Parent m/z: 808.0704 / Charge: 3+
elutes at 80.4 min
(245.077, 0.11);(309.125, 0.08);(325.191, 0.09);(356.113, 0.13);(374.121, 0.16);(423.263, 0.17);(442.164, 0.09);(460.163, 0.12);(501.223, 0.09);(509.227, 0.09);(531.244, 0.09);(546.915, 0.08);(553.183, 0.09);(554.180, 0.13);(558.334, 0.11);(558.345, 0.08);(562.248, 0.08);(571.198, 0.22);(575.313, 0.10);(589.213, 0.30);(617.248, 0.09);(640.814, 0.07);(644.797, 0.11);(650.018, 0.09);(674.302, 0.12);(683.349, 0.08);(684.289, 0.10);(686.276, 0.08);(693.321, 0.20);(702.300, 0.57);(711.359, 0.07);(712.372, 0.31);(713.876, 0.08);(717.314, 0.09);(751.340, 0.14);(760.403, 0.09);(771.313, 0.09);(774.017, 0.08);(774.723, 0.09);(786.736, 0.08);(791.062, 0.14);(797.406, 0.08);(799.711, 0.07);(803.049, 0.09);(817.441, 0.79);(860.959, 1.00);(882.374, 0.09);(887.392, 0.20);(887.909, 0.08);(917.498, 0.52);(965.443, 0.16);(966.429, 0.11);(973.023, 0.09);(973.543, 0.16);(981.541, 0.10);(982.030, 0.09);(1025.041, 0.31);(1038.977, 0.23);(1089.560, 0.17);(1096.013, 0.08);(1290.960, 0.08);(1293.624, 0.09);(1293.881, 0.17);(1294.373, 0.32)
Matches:
1. EDESQLSPIFQHGDVAFVYIK	90%
Modified residues: none
Formula: C111H164N26O35
Monoisotopic mass: 2421.1852 Da
Precursor mass error: +1.7 ppm
Matched intensity: 52%
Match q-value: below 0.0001
Measured neutral mass: 2421.189 Da
Residues the ladder does not order: E1-D2, P8-I9, F10-V18, Y19-K21
Fragment annotation:
(245.077, 0.11) <b2>;(309.125, 0.08) <none>;(325.191, 0.09) <none>;(356.113, 0.13) <b3-H2O>;(374.121, 0.16) <b3>;(423.263, 0.17) <y3>;(442.164, 0.09) <none>;(460.163, 0.12) <none>;(501.223, 0.09) <none>;(509.227, 0.09) <none>;(531.244, 0.09) <none>;(546.915, 0.08) <none>;(553.183, 0.09) <none>;(554.180, 0.13) <none>;(558.334, 0.11) <none>;(558.345, 0.08) <none>;(562.248, 0.08) <none>;(571.198, 0.22) <b5-H2O>;(575.313, 0.10) <none>;(589.213, 0.30) <b5>;(617.248, 0.09) <none>;(640.814, 0.07) <none>;(644.797, 0.11) <none>;(650.018, 0.09) <none>;(674.302, 0.12) <a6>;(683.349, 0.08) <none>;(684.289, 0.10) <b6-H2O>;(686.276, 0.08) <none>;(693.321, 0.20) <none>;(702.300, 0.57) <b6>;(711.359, 0.07) <none>;(712.372, 0.31) <y12++>;(713.876, 0.08) <none>;(717.314, 0.09) <none>;(751.340, 0.14) <none>;(760.403, 0.09) <y13-NH3++>;(771.313, 0.09) <b7-H2O>;(774.017, 0.08) <none>;(774.723, 0.09) <none>;(786.736, 0.08) <none>;(791.062, 0.14) <none>;(797.406, 0.08) <none>;(799.711, 0.07) <none>;(803.049, 0.09) <none>;(817.441, 0.79) <y14++>;(860.959, 1.00) <y15++>;(882.374, 0.09) <none>;(887.392, 0.20) <none>;(887.909, 0.08) <none>;(917.498, 0.52) <y16++>;(965.443, 0.16) <none>;(966.429, 0.11) <none>;(973.023, 0.09) <y17-NH3++>;(973.543, 0.16) <none>;(981.541, 0.10) <y17++>;(982.030, 0.09) <none>;(1025.041, 0.31) <y18++>;(1038.977, 0.23) <none>;(1089.560, 0.17) <y19++>;(1096.013, 0.08) <none>;(1290.960, 0.08) <none>;(1293.624, 0.09) <none>;(1293.881, 0.17) <none>;(1294.373, 0.32) <none>

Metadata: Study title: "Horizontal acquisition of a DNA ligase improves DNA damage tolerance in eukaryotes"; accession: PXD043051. Material from Adineta vaga was analysed. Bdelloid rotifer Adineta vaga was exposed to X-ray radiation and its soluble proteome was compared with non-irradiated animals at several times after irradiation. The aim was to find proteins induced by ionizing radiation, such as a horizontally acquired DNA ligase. Experimental condition: material: whole animal soluble protein extract. Digestion was done with trypsin. Spectrometer: timsTOF Pro.